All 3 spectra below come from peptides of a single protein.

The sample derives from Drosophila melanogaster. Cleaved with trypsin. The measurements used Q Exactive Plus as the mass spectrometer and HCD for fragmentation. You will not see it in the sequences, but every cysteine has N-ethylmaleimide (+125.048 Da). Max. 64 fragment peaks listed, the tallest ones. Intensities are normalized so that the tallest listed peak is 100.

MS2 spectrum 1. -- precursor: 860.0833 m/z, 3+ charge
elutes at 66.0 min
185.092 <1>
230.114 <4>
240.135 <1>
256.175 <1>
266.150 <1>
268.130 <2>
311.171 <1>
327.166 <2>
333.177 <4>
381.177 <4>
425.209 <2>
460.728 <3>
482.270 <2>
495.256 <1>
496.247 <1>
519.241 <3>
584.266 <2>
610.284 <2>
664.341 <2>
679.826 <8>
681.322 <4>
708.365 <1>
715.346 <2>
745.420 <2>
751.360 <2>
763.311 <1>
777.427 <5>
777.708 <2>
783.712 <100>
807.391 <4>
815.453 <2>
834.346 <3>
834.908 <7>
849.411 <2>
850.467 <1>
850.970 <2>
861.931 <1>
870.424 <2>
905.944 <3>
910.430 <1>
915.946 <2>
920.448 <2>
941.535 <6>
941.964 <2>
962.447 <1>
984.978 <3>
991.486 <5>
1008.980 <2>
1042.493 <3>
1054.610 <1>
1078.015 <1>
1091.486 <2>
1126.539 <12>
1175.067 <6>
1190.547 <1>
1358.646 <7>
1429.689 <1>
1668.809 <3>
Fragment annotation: b_3 at 230.114 | int. AAP at 240.135 | int. APP at 266.150 | int. AAAP at 311.171 | b_4 at 327.166 | y_3 at 333.177 | int. PPAD at 381.177 | b_6 at 495.256 | y_5 at 519.241 | b_7 at 610.284 | y_13(2+) at 679.826 | y_14(2+) at 715.346 | y_7 at 763.311 | y_25(3+) at 783.712 | y_26(3+) at 807.391 | y_8 at 834.346 | y_17(2+) at 834.908 | y_18(2+) at 870.424 | y_19(2+) at 905.944 | b_11 at 910.430 | y_9 at 962.447 | y_21(2+) at 984.978 | y_22(2+) at 1042.493 | y_23(2+) at 1078.015 | y_10 at 1091.486 | y_24(2+) at 1126.539 | y_25(2+) at 1175.067 | y_11 at 1190.547 | y_13 at 1358.646 | y_14 at 1429.689 | y_17 at 1668.809
Peptide call: SAAPPADSAAAPAAAPAVEKAEDADGEK (0.99)

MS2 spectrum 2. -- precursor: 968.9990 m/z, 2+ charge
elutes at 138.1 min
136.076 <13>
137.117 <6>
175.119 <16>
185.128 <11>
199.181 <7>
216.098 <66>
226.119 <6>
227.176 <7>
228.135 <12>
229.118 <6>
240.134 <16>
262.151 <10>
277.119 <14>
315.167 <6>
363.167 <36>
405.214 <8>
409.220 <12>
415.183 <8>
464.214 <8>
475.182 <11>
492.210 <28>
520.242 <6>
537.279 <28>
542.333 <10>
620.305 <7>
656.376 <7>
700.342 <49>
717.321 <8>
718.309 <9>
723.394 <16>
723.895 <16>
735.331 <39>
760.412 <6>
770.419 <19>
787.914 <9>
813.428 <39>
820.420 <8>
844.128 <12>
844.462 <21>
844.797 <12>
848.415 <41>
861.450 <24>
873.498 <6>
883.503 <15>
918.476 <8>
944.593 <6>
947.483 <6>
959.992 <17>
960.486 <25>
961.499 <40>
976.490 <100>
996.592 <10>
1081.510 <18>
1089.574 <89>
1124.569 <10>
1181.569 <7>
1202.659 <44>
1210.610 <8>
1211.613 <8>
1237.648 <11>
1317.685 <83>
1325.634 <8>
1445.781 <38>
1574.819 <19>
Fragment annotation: imm(Y) at 136.076 | y_1 at 175.119 | int. II-CO at 199.181 | b_2 at 216.098 | int. II at 227.176 | int. DI at 229.118 | y_2 at 262.151 | int. FE at 277.119 | b_3 at 363.167 | int. FEK at 405.214 | y_3 at 409.220 | a_4 at 464.214 | b_4-NH3 at 475.182 | b_4 at 492.210 | int. FEKD at 520.242 | y_4 at 537.279 | b_5 at 620.305 | y_5 at 700.342 | b_6-H2O at 717.321 | b_6-NH3 at 718.309 | y_11(2+) at 723.394 | y_11(2+) iso1 at 723.895 | b_6 at 735.331 | y_12(2+) at 787.914 | y_6 at 813.428 | a_7 at 820.420 | b_7 at 848.415 | y_13(2+) at 861.450 | y_14(2+) at 918.476 | precursor-H2O(2+) at 959.992 | precursor-NH3(2+) at 960.486 | b_8 at 961.499 | y_7 at 976.490 | y_8 at 1089.574 | b_9 at 1124.569 | y_9 at 1202.659 | b_10 at 1237.648 | y_10 at 1317.685 | y_11 at 1445.781 | y_12 at 1574.819
Peptide call: TNFEKDIIYLYQFSR (0.99)

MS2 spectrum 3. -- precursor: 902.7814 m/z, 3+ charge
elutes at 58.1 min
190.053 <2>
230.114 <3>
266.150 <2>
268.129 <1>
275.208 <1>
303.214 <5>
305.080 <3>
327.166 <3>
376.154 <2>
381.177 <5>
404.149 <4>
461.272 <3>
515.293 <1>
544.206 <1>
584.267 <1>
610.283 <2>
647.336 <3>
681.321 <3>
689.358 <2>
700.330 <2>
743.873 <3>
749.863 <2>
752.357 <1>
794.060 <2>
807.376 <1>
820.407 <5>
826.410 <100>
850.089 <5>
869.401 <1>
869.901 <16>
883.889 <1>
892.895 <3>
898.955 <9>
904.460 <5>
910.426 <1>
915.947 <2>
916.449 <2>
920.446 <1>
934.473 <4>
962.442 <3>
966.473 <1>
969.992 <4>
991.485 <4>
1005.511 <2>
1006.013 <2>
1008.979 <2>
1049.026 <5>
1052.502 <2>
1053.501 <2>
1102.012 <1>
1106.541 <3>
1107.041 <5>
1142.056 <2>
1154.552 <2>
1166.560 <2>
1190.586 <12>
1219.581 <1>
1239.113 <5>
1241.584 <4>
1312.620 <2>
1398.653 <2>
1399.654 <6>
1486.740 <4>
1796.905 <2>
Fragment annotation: b_3 at 230.114 | int. APP at 266.150 | y_2 at 275.208 | b_4 at 327.166 | int. PPAD at 381.177 | y_4 at 461.272 | b_7 at 610.283 | y_6 at 647.336 | y_14(2+) at 743.873 | y_26(3+) at 826.410 | y_27(3+) at 850.089 | y_18(2+) at 898.955 | b_11 at 910.426 | y_19(2+) at 934.473 | y_9 at 962.442 | y_20(2+) at 969.992 | y_21(2+) at 1005.511 | y_21(2+) iso1 at 1006.013 | y_22(2+) at 1049.026 | y_23(2+) at 1106.541 | y_23(2+) iso1 at 1107.041 | y_24(2+) at 1142.056 | y_25(2+) at 1190.586 | y_11 at 1219.581 | y_26(2+) at 1239.113 | y_14 at 1486.740 | y_18 at 1796.905
Peptide call: SAAPPADSAAAPAAAPAVEKAEDADGEKK (0.99)

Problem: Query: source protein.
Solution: Failed axon connections (fax, Q95RI5).

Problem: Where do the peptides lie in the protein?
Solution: SAAPPADSAAAPAAAPAVEKAEDADGEK (28-55), SAAPPADSAAAPAAAPAVEKAEDADGEKK (28-56), TNFEKDIIYLYQFSR (99-113).

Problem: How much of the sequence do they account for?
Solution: Of the 418 residues in the protein, the peptides cover 44, or 11%.